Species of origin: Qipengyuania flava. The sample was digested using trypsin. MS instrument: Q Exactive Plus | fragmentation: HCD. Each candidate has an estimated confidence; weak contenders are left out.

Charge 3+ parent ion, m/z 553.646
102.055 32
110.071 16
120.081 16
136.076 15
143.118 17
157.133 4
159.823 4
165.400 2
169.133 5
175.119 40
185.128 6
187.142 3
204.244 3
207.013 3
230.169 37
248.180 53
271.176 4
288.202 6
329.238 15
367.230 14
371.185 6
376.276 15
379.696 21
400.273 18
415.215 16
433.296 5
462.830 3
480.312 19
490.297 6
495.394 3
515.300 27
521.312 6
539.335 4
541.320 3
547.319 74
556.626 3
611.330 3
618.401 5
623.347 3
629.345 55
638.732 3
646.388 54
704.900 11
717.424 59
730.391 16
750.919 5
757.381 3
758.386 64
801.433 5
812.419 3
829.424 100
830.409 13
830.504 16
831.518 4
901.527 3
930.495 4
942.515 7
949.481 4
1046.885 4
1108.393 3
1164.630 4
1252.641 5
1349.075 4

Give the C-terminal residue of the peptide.
Arginine [R].

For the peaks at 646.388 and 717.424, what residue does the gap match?
The residue matching the gap of 71.036 is alanine (A), residue mass 71.037.

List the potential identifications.
(tmt)-VADNEALAVGTTIR (secure)

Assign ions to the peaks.
102.055,immonium E
157.133,internal-AL-CO
175.119,y1
185.128,internal-AL
230.169,intact tag
271.176,y2-NH3
288.202,y2
329.238,b1
400.273,b2
490.297,y4
515.300,b3
547.319,y5
611.330,b4-H2O
629.345,b4
646.388,y6
717.424,y7
730.391,a5
758.386,b5
801.433,a6
829.424,b6
830.504,y8
942.515,b7

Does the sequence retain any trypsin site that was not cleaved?
No.